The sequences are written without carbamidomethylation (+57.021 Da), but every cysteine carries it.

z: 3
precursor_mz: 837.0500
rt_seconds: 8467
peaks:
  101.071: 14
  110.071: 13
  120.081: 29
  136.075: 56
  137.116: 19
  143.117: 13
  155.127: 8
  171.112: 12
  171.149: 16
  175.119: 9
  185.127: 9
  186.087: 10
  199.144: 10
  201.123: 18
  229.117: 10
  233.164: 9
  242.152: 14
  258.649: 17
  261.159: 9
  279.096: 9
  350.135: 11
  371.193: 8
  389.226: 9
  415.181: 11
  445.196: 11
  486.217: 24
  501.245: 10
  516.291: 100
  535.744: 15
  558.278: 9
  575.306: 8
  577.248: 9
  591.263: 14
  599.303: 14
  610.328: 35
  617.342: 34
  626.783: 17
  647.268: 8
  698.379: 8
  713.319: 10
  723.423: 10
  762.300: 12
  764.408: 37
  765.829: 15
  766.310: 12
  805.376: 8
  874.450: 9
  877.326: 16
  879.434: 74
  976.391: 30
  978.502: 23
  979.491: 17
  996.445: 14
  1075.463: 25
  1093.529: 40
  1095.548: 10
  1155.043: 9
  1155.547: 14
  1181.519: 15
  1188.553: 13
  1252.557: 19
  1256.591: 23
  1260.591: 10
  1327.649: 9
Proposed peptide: VTYHPDGPEGQAYDVDFTPPFR as its M+1 isotope
Probability correct: 90%
Mods: none | Calculated monoisotopic mass: 2507.1394 Da | Explained intensity: 56% | Cleavages seen: 13 of 21 | Source protein: Lysine--tRNA ligase (KARS1, Q15046) | Residues: 371-392 | Measured neutral mass: 2508.128 Da (M+1 peak) | Residues the ladder does not order: V1-T2, Y3-H4, P5-D6, G7-E9, G10-Q11, P19-F21
Matched peaks:
y1+: 175.119
y4+: 516.291
y4++: 258.649
y5+: 617.342
y6+: 764.408
y7+: 879.434
y8+: 978.502
y9+: 1093.529
y10+: 1256.591
b2+: 201.123
b4+: 501.245
b6+: 713.319
b9+: 996.445
b11+: 1181.519
b11++: 591.263
b12+: 1252.557
b12++: 626.783
b14++: 765.829
int. GQ: 186.087
int. YD: 279.096
int. AYD: 350.135
immonium Q: 101.071
immonium H: 110.071
immonium F: 120.081
immonium Y: 136.075

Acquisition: The biological source of the sample is Homo sapiens. Peptides were generated by digestion with trypsin. The data were collected using HCD fragmentation.